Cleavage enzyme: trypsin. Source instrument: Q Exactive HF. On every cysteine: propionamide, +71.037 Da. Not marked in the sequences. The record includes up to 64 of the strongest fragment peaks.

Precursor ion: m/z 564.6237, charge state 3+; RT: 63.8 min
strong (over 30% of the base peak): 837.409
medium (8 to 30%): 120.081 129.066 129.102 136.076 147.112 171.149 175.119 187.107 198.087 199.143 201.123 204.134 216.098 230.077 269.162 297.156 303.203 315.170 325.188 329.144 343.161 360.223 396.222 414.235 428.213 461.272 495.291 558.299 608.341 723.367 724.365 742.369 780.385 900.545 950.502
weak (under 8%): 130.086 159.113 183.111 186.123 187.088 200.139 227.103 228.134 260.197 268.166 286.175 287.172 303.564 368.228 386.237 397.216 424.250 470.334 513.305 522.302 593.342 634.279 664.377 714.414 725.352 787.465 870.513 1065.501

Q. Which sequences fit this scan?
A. GASVVVNDLGGDFTGVGK (near certain, 99%)

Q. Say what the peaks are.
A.
837.41 → y9
204.13 → y2
120.08 → imm. F
461.27 → y5
360.22 → y4
780.39 → y8
297.16 → b4-H2O
608.34 → y6
414.24 → b5
129.10 → y1-H2O
329.14 → int VND
230.08 → int ND
129.07 → b2
396.22 → b5-H2O
724.37 → b8-H2O
199.14 → int VV
216.10 → b3
315.17 → b4
171.15 → int VV-CO
198.09 → b3-H2O
428.21 → int VVND
187.11 → y2-NH3
147.11 → y1
950.50 → y10
723.37 → y7
742.37 → b8
495.29 → b6-H2O
343.16 → int NDL
303.20 → y3
725.35 → b8-NH3
186.12 → y2-H2O
286.18 → y3-NH3
386.24 → a5
228.13 → int LGG
130.09 → y1-NH3
287.17 → a4
513.31 → b6

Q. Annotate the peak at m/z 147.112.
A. Assignment for m/z 147.112: y1, i.e. the last residue (K), charge 1+.

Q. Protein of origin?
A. Peroxisomal multifunctional enzyme type 2 (HSD17B4, A0AAA9TEQ9), residues 33 to 50.

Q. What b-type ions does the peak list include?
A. b2, b3, b4, b5, b6 and b8.